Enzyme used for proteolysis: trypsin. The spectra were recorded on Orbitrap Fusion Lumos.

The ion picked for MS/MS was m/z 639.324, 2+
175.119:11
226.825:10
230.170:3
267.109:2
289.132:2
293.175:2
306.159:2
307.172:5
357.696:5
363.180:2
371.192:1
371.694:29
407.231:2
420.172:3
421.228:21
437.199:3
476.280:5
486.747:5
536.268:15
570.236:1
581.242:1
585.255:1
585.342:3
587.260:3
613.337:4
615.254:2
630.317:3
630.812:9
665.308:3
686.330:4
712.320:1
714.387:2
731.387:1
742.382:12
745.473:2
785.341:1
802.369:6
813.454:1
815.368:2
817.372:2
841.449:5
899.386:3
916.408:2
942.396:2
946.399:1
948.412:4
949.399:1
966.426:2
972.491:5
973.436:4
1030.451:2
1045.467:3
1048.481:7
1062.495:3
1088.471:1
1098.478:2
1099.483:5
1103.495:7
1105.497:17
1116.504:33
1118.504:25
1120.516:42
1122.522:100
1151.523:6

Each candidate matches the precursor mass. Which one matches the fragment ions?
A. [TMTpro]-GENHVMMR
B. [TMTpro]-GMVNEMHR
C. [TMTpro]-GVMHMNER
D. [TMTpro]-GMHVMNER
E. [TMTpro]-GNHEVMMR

Pick E, [TMTpro]-GNHEVMMR.

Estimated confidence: 99%
Assigned peaks:
175.119 y1
306.159 y2
437.199 y3
536.268 y4
665.308 y5
802.369 y6
916.408 y7
476.280 b2
613.337 b3
742.382 b4
371.694 b4++
841.449 b5
421.228 b5++
972.491 b6
486.747 b6++
289.132 y2-NH3
420.172 y3-NH3
785.341 y6-NH3
899.386 y7-NH3
363.180 b4-NH3++
585.342 a3
714.387 a4
813.454 a5
630.317 parent-H2O++
630.812 parent-NH3++